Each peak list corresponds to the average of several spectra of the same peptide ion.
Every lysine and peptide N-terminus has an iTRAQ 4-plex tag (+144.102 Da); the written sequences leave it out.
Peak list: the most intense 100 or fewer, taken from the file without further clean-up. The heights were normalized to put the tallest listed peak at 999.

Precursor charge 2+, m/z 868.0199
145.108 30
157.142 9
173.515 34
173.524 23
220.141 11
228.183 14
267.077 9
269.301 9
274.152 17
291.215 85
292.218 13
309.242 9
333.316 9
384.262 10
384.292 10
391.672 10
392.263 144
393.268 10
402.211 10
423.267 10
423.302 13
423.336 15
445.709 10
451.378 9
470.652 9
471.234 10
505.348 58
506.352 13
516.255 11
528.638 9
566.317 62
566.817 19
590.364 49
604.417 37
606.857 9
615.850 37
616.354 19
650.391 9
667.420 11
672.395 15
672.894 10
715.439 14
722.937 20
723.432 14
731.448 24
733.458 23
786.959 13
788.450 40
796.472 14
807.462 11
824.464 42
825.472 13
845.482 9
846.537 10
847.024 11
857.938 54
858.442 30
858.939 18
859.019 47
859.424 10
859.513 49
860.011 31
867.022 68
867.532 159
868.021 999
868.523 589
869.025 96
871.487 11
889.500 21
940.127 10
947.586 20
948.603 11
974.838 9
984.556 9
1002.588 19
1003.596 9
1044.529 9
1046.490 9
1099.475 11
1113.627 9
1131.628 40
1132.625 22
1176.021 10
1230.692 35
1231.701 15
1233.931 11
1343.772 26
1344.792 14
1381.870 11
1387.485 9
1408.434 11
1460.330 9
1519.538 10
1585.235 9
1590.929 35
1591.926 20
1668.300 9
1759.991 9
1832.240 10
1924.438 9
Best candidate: EQNKTIEVITK
Estimated confidence: almost certain
Chemical formula: C68[13C]9H135N18[15N]3O23
Explained intensity: 73%
Bonds covered: 10 of 10
Protein match: Triosephosphate isomerase (TPI, Q7KQM0)
Residues: 135-145
Taxon: Plasmodium falciparum
Order not fixed by the main ion series: none
Assigned peaks: 145.108 is tag ion, 274.152 is b1, 291.215 is y1, 292.218 is y1 isotope, 392.263 is y2, 393.268 is y2 isotope, 402.211 is b2, 505.348 is y3, 506.352 is y3 isotope, 516.255 is b3, 566.317 is b7++, 566.817 is b7++ isotope, 604.417 is y4, 615.850 is b8++, 616.354 is internal QNKT, 667.420 is y9++, 672.395 is b9++, 672.894 is b9++ isotope, 731.448 is y10++, 733.458 is y5, 788.450 is b4, 846.537 is y6, 859.019 is precursor-H2O++, 859.513 is precursor-H2O++ isotope, 860.011 is precursor-H2O++ 2nd isotope, 868.021 is precursor++, 868.523 is precursor++ isotope, 869.025 is precursor++ 2nd isotope, 871.487 is b5-H2O, 889.500 is b5, 947.586 is y7, 948.603 is y7 isotope, 1002.588 is b6, 1003.596 is b6 isotope, 1113.627 is b7-H2O, 1131.628 is b7, 1132.625 is b7 isotope, 1230.692 is b8, 1231.701 is b8 isotope, 1343.772 is b9, 1344.792 is b9 isotope

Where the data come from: Derived from Plasmodium falciparum. Dissociation method: HCD.